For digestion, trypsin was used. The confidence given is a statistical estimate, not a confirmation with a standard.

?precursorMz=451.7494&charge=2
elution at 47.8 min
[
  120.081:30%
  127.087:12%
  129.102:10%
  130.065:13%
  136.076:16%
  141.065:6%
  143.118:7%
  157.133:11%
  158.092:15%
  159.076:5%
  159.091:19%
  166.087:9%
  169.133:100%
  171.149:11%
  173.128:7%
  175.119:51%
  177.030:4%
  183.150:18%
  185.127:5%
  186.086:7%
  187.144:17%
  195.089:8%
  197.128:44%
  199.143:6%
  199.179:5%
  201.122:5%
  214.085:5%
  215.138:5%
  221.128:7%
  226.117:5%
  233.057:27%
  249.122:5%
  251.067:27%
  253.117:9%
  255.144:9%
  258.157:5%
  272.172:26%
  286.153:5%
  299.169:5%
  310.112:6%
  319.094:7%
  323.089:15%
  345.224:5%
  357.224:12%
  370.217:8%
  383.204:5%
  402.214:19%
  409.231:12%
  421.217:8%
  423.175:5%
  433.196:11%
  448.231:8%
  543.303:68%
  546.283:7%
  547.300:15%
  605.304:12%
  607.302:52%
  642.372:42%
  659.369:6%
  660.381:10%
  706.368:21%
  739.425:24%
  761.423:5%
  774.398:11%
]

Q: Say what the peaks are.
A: 175.12 [y1] | 421.22 [y3] | 607.30 [y4] | 706.37 [y5] | 402.21 [y6^2] | 197.13 [b2] | 158.09 [y1-17] | 258.16 [y2-64] | 357.22 [y3-64] | 543.30 [y4-64] | 642.37 [y5-64] | 739.43 [y6-64] | 370.22 [y6-64^2] | 169.13 [a2] | 383.20 [int. PVW] | 159.09 [immonium W]

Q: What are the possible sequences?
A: {"VPVWVM[+15.9949]R": "99%"}

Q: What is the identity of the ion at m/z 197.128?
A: The identity of the m/z 197.128 peak is b2: the first 2 residues (VP), charge 1+.

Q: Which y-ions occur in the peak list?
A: y1, y3, y4, y5 and y6.